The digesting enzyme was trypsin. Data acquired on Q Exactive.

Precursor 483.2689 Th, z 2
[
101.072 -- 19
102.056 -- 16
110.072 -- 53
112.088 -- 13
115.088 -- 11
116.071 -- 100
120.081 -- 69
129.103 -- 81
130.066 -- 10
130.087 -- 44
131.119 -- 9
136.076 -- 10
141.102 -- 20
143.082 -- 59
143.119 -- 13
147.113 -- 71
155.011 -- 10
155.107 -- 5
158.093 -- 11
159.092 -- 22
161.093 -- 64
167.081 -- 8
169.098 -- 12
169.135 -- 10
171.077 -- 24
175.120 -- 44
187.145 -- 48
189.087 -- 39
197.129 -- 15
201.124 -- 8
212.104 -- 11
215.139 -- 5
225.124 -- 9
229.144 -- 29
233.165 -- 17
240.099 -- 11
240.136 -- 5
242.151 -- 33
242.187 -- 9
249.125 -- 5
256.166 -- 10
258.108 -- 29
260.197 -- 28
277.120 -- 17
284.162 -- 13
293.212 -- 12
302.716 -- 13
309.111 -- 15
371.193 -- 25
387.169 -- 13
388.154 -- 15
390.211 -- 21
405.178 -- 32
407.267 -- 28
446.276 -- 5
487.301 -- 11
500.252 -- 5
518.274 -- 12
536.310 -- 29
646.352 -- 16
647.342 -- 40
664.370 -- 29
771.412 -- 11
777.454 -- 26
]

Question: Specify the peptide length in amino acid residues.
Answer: 8 amino acid residues.

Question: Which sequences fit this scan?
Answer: STIQEFLK - 99%

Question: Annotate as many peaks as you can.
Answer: {"101.072": "Imm-Q", "102.056": "Imm-E", "120.081": "Imm-F", "129.103": "y1-H2O", "130.087": "y1-NH3", "147.113": "y1", "161.093": "a2", "171.077": "b2-H2O", "189.087": "b2", "242.187": "y2-H2O", "260.197": "y2", "284.162": "b3-H2O", "371.193": "internal IQE", "387.169": "internal QEF-H2O", "405.178": "internal QEF", "407.267": "y3", "536.310": "y4", "646.352": "y5-H2O", "647.342": "y5-NH3", "664.370": "y5", "777.454": "y6"}

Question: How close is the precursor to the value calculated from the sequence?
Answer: m/z calculated: 483.2687. Resulting error: +0.3 ppm.